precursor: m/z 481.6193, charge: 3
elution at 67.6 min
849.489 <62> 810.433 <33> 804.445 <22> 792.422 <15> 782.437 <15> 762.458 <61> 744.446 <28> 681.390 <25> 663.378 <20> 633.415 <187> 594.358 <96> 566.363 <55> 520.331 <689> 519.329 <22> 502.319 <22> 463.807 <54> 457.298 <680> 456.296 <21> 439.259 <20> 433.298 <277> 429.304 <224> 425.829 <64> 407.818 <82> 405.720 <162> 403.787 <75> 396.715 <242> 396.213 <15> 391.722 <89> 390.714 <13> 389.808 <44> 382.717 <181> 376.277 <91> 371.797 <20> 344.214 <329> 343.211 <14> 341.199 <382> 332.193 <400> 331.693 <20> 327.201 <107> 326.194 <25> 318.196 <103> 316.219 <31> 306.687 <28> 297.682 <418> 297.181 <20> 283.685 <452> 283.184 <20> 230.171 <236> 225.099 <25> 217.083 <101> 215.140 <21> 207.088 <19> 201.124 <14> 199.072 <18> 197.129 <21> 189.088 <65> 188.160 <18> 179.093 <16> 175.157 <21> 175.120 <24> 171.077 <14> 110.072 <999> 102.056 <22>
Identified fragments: imm(E) = 102.056; imm(H) = 110.072; internal-SE-CO = 189.088; internal-SE-H2O = 199.072; internal-IS = 201.124; internal-HS-H2O = 207.088; internal-SE = 217.083; internal-HS = 225.099; tag ion = 230.171; b(3)²⁺ = 297.682; a(1) = 316.219; b(4)-H2O²⁺ = 332.193; b(4)²⁺ = 341.199; b(1) = 344.214; y(1) = 376.277; b(5)-H2O²⁺ = 396.715; b(5)²⁺ = 405.720; a(2) = 429.304; y(2) = 433.298; b(2) = 457.298; y(3)-H2O = 502.319; y(3) = 520.331; a(3) = 566.363; b(3) = 594.358; y(4) = 633.415; b(4)-H2O = 663.378; b(4) = 681.390; y(5)-H2O = 744.446; y(5) = 762.458; a(5) = 782.437; b(5)-H2O = 792.422; b(5) = 810.433; y(6) = 849.489
Ranking:
1) (+229.16)-NLHSEISGK(+229.16) (high, 99%)
Theoretical neutral mass: 1441.8295 Da
Precursor error: +4.6 ppm
Matched intensity: 79%
Cleavages seen: 8 of 8
Protein match: Desmoplakin (Dsp, E9Q557)
Protein positions: 944-952
Protein's organism: Mus musculus
Order not shown by the fragments: none

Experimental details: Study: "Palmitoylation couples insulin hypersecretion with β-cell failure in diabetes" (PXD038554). This sample is of Mus musculus origin. Islet lysates blocked with MMTS, palmitoylated proteins captured on thiopropyl-sepharose with hydroxylamine cleavage (acyl-RAC), trypsin digested, TMT10plex labelled, nano-LC-MS/MS on Q Exactive HF. Enzyme used for proteolysis: trypsin. MS used: Q Exactive HF.